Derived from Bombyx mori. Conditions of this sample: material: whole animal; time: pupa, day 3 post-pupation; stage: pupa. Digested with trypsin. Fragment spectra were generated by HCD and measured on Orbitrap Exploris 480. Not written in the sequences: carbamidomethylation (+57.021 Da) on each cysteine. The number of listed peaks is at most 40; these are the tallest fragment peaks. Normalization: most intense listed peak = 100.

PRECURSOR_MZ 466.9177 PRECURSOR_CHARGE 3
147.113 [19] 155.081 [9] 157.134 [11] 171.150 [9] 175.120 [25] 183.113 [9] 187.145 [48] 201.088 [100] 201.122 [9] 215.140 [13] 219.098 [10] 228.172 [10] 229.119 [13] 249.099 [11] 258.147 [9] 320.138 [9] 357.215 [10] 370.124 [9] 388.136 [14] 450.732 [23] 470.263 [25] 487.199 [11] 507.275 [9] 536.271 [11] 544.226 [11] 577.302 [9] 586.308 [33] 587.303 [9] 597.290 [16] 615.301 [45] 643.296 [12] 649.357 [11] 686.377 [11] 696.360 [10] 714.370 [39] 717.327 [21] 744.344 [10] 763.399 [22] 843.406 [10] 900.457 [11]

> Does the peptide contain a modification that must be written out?
Nope.

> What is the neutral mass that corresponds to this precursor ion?
1397.731 Da, which is the difference m/z − 1.00728 multiplied by 3.

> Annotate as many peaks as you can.
mz,ion
586.308,y10(2+)
175.120,y1
450.732,y7(2+)
763.399,y6
536.271,y4
900.457,y7
649.357,y5
577.302,y10-H2O(2+)
507.275,y8(2+)
258.147,internal VGT

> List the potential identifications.
GAVGTLHNLSHHR (0.99)

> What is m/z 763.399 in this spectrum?
The peak at m/z 763.399 is assigned to y6, which represents the last 6 residues (NLSHHR), charge 1+.